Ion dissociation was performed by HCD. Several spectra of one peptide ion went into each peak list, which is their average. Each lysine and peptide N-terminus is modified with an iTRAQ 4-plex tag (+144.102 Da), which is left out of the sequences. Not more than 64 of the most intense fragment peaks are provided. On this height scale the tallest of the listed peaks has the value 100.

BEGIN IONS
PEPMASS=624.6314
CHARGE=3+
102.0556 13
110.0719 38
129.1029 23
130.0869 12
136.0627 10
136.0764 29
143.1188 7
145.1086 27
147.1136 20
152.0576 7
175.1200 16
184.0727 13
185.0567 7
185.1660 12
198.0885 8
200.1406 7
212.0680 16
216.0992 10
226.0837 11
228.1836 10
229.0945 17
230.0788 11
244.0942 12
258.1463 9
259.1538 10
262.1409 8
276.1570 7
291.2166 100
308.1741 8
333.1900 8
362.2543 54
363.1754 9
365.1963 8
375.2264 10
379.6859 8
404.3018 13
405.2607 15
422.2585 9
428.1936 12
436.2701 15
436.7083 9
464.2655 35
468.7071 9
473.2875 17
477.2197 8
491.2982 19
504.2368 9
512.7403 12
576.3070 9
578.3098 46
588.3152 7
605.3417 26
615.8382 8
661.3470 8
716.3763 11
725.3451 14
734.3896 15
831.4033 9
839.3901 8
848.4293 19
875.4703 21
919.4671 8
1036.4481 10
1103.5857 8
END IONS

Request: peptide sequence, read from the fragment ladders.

Since the precursor at m/z 624.6314 has charge 3+, its neutral mass is 1870.872 Da.

Starting from water plus a proton (19.018), the y series reads from the C-terminus:
y1 291.2166: +272.1988 = K(+144.10)
y2 362.2543: +71.0377 = A
y3 491.2982: +129.0439 = E
y4 605.3417: +114.0435 = N
y5 734.3896: +129.0479 = E
y6 848.4293: +114.0397 = N
y7 919.4671: +71.0378 = A
Delta (MH+ - last y): 952.41 = residues left unassigned

b ions in order from the N-terminus, measured from a proton (1.007):
b1 308.1741: +307.1668 = Y with the terminal +144.10
b2 365.1963: +57.0222 = G
b3 464.2655: +99.0692 = V
b4 578.3098: +114.0443 = N
b5 725.3451: +147.0353 = M(+15.99)
b6 839.3901: +114.0450 = N

Joining the ladders at b 839.3901 and y 919.4671: 114.03 = N

Result: YGVNM(ox)NNANENEAK, 1870.872 Da (calculated).

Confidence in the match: 99%
Fragment matches: [(102.0556, "Imm-E"), (136.0764, "Imm-Y"), (145.1086, "tag ion"), (216.0992, "internal NE-CO"), (226.0837, "internal NE-H2O"), (229.0945, "internal NN"), (244.0942, "internal NE"), (291.2166, "y1"), (308.1741, "b1"), (362.2543, "y2"), (365.1963, "b2"), (436.2701, "a3"), (464.2655, "b3"), (473.2875, "y3-H2O"), (491.2982, "y3"), (578.3098, "b4"), (588.3152, "y4-NH3"), (605.3417, "y4"), (661.3470, "b5-CH4SO"), (716.3763, "y5-H2O"), (725.3451, "b5"), (734.3896, "y5"), (831.4033, "y6-NH3"), (839.3901, "b6"), (848.4293, "y6"), (919.4671, "y7")]